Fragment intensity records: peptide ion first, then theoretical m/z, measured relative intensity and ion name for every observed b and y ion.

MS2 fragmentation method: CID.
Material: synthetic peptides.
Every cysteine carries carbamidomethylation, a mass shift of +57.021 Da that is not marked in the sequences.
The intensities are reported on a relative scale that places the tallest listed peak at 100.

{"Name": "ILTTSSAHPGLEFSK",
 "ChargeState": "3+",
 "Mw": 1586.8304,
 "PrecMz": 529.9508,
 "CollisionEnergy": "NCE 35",
 "peaks": [[147.113, 1, "y1"], [227.175, 7, "b2"], [234.145, 1, "y2"], [312.174, 1, "y5^2"], [328.223, 1, "b3"], [340.684, 1, "y6^2"], [381.213, 1, "y3"], [389.211, 6, "y7^2"], [406.219, 1, "b8^2"], [429.271, 1, "b4"], [454.745, 1, "b9^2"], [457.740, 1, "y8^2"], [483.256, 1, "b10^2"], [493.259, 1, "y9^2"], [510.256, 1, "y4"], [516.303, 1, "b5"], [536.775, 1, "y10^2"], [539.798, 1, "b11^2"], [580.291, 5, "y11^2"], [603.335, 1, "b6"], [604.320, 1, "b12^2"], [623.340, 1, "y5"], [630.815, 8, "y12^2"], [677.854, 1, "b13^2"], [681.338, 100, "y13^2"], [721.370, 1, "b14^2"], [737.880, 6, "y14^2"], [777.414, 3, "y7"], [811.431, 1, "b8"], [908.484, 1, "b9"], [914.473, 1, "y8"], [985.510, 1, "y9"], [1072.542, 1, "y10"], [1078.589, 1, "b11"], [1159.574, 1, "y11"]]}

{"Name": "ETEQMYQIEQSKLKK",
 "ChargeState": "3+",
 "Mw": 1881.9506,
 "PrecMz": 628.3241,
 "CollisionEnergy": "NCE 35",
 "peaks": [[231.098, 1, "b2"], [258.697, 2, "y4^2"], [275.208, 2, "y2"], [302.213, 1, "y5^2"], [360.140, 2, "b3"], [366.242, 3, "y6^2"], [388.292, 1, "y3"], [430.764, 7, "y7^2"], [487.306, 12, "y8^2"], [488.199, 6, "b4"], [516.387, 1, "y4"], [551.335, 43, "y9^2"], [603.419, 4, "y5"], [619.239, 51, "b5"], [632.867, 60, "y10^2"], [698.387, 100, "y11^2"], [731.477, 2, "y6"], [748.340, 1, "b12^2"], [762.416, 57, "y12^2"], [782.303, 3, "b6"], [826.937, 28, "y13^2"], [860.520, 1, "y7"], [868.930, 5, "b14^2"], [877.461, 3, "y14^2"], [973.604, 3, "y8"], [1152.488, 1, "b9"], [1495.673, 1, "b12"]]}

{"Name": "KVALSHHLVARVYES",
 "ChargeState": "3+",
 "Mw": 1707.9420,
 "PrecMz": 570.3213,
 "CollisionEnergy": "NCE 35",
 "peaks": [[228.171, 1, "b2"], [235.092, 1, "y2"], [250.166, 1, "b5^2"], [299.208, 1, "b3"], [318.695, 1, "b6^2"], [327.166, 1, "y5^2"], [387.224, 14, "b7^2"], [398.156, 1, "y3"], [412.219, 2, "y7^2"], [412.292, 2, "b4"], [443.767, 26, "b8^2"], [468.761, 1, "y8^2"], [493.301, 7, "b9^2"], [497.224, 1, "y4"], [499.324, 1, "b5"], [528.819, 4, "b10^2"], [537.291, 30, "y9^2"], [605.820, 4, "y10^2"], [606.870, 3, "b11^2"], [636.383, 14, "b6"], [649.336, 4, "y11^2"], [653.325, 4, "y5"], [656.404, 4, "b12^2"], [705.878, 10, "y12^2"], [724.362, 16, "y6"], [737.936, 13, "b13^2"], [741.397, 96, "y13^2"], [773.442, 4, "b7"], [790.931, 100, "y14^2"], [802.457, 17, "b14^2"], [823.431, 36, "y7"], [886.526, 1, "b8"], [936.515, 18, "y8"], [985.594, 1, "b9"], [1056.631, 1, "b10"], [1073.574, 3, "y9"], [1210.633, 1, "y10"], [1297.665, 1, "y11"]]}

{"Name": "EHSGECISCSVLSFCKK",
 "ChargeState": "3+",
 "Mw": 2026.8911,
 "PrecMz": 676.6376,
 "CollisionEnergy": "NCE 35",
 "peaks": [[218.123, 1, "y3^2"], [267.109, 8, "b2"], [275.208, 1, "y2"], [291.657, 1, "y4^2"], [335.173, 1, "y5^2"], [354.141, 1, "b3"], [391.715, 3, "y6^2"], [407.163, 1, "b7^2"], [411.162, 1, "b4"], [435.238, 2, "y3"], [441.249, 2, "y7^2"], [450.679, 1, "b8^2"], [484.765, 2, "y8^2"], [530.695, 1, "b9^2"], [540.205, 1, "b5"], [564.781, 2, "y9^2"], [574.211, 1, "b10^2"], [582.307, 3, "y4"], [608.297, 7, "y10^2"], [623.745, 1, "b11^2"], [664.839, 100, "y11^2"], [669.339, 10, "y5"], [700.236, 1, "b6"], [723.803, 1, "b13^2"], [744.854, 17, "y12^2"], [782.423, 12, "y6"], [809.375, 5, "y13^2"], [813.320, 1, "b7"], [837.886, 28, "y14^2"], [877.353, 1, "b15^2"], [881.402, 94, "y15^2"], [881.491, 94, "y7"], [900.352, 1, "b8"], [941.400, 2, "b16^2"], [968.523, 2, "y8"], [1060.382, 1, "b9"], [1128.554, 1, "y9"], [1147.414, 1, "b10"], [1215.586, 1, "y10"], [1246.483, 1, "b11"], [1328.670, 1, "y11"], [1359.567, 1, "b12"]]}

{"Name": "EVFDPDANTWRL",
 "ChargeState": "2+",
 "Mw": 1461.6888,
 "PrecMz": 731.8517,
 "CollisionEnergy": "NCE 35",
 "peaks": [[229.118, 6, "b2"], [288.203, 11, "y2"], [376.187, 4, "b3"], [438.222, 1, "y7^2"], [474.282, 19, "y3"], [486.749, 46, "y8^2"], [491.214, 15, "b4"], [544.262, 15, "y9^2"], [575.330, 15, "y4"], [588.266, 1, "b5"], [617.796, 39, "y10^2"], [666.304, 33, "b11^2"], [667.330, 2, "y11^2"], [689.373, 19, "y5"], [703.293, 4, "b6"], [760.410, 10, "y6"], [774.330, 5, "b7"], [875.437, 5, "y7"], [888.373, 4, "b8"], [972.490, 100, "y8"], [989.421, 4, "b9"], [1087.517, 25, "y9"], [1175.500, 5, "b10"], [1234.585, 17, "y10"], [1331.601, 1, "b11"]]}

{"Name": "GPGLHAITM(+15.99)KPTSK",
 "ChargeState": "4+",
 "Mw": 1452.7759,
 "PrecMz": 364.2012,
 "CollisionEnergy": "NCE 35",
 "peaks": [[147.113, 1, "y1"], [155.081, 4, "b2"], [168.100, 1, "y3^2"], [187.452, 1, "y5^3"], [212.103, 1, "b3"], [216.626, 1, "y4^2"], [231.627, 1, "b5^2"], [234.145, 1, "y2"], [236.463, 1, "y6^3"], [267.145, 1, "b6^2"], [270.146, 1, "y7^3"], [280.674, 1, "y5^2"], [307.841, 2, "y8^3"], [323.687, 1, "b7^2"], [325.187, 1, "b4"], [331.520, 1, "y9^3"], [335.193, 1, "y3"], [341.520, 3, "b10^3"], [354.191, 1, "y6^2"], [373.871, 1, "b11^3"], [374.211, 1, "b8^2"], [377.206, 6, "y10^3"], [404.715, 5, "y7^2"], [414.901, 2, "y11^3"], [432.245, 4, "y4"], [433.908, 100, "y12^3"], [461.257, 3, "y8^2"], [462.246, 1, "b5"], [466.259, 6, "y13^3"], [496.776, 5, "y9^2"], [533.283, 1, "b6"], [560.303, 1, "b11^2"], [560.340, 1, "y5"], [565.305, 2, "y10^2"], [610.826, 1, "b12^2"], [621.847, 1, "y11^2"], [646.367, 1, "b7"], [650.358, 1, "y12^2"], [707.376, 1, "y6"], [747.415, 1, "b8"], [808.423, 1, "y7"], [894.450, 1, "b9"], [921.507, 1, "y8"], [992.544, 1, "y9"]]}

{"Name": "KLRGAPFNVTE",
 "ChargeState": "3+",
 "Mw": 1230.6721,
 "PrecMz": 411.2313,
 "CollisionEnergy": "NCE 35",
 "peaks": [[148.060, 10, "y1"], [199.647, 1, "b3^2"], [228.158, 1, "b4^2"], [242.186, 1, "b2"], [249.108, 8, "y2"], [263.677, 1, "b5^2"], [312.203, 1, "b6^2"], [348.177, 1, "y3"], [385.737, 1, "b7^2"], [398.287, 1, "b3"], [442.759, 2, "b8^2"], [455.309, 1, "b4"], [462.219, 1, "y4"], [492.293, 21, "b9^2"], [526.346, 1, "b5"], [542.817, 100, "b10^2"], [552.296, 1, "y10^2"], [609.288, 1, "y5"], [623.399, 1, "b6"], [706.341, 1, "y6"], [770.467, 1, "b7"], [884.510, 1, "b8"], [983.578, 1, "b9"]]}

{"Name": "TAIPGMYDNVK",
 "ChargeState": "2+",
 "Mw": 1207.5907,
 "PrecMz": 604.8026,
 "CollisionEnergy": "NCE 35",
 "peaks": [[173.092, 1, "b2"], [246.181, 1, "y2"], [286.176, 16, "b3"], [360.224, 1, "y3"], [383.229, 1, "b4"], [413.692, 1, "y7^2"], [440.250, 1, "b5"], [462.218, 77, "y8^2"], [475.251, 1, "y4"], [518.760, 24, "y9^2"], [571.291, 2, "b6"], [638.314, 3, "y5"], [734.354, 1, "b7"], [769.355, 1, "y6"], [826.376, 2, "y7"], [849.381, 1, "b8"], [923.429, 100, "y8"], [963.424, 1, "b9"], [1036.513, 3, "y9"], [1062.492, 1, "b10"], [1107.550, 1, "y10"]]}

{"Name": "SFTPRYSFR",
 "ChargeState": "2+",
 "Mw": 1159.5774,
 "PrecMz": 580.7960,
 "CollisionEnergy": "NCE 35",
 "peaks": [[175.119, 8, "y1"], [235.108, 9, "b2"], [295.158, 1, "b5^2"], [322.187, 2, "y2"], [336.155, 8, "b3"], [376.690, 4, "b6^2"], [409.219, 6, "y3"], [413.222, 17, "y6^2"], [433.208, 9, "b4"], [463.746, 7, "y7^2"], [537.280, 5, "y8^2"], [572.283, 100, "y4"], [589.309, 4, "b5"], [728.384, 1, "y5"], [752.373, 4, "b6"], [825.437, 4, "y6"], [839.405, 4, "b7"], [926.484, 1, "y7"], [986.473, 22, "b8"], [1073.553, 1, "y8"]]}

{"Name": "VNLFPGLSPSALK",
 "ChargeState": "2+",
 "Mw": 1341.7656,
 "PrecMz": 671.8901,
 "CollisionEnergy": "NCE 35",
 "peaks": [[214.119, 6, "b2"], [260.197, 2, "y2"], [301.679, 1, "y6^2"], [327.203, 17, "b3"], [331.234, 1, "y3"], [358.221, 1, "y7^2"], [418.266, 1, "y4"], [435.258, 2, "y9^2"], [474.271, 25, "b4"], [508.792, 2, "y10^2"], [515.319, 4, "y5"], [565.334, 2, "y11^2"], [571.324, 1, "b5"], [602.351, 8, "y6"], [622.356, 1, "y12^2"], [628.345, 1, "b6"], [715.435, 1, "y7"], [741.429, 5, "b7"], [772.456, 2, "y8"], [828.461, 2, "b8"], [869.509, 100, "y9"], [925.514, 1, "b9"], [1012.546, 1, "b10"], [1016.578, 13, "y10"], [1083.583, 6, "b11"], [1129.662, 5, "y11"], [1196.667, 1, "b12"]]}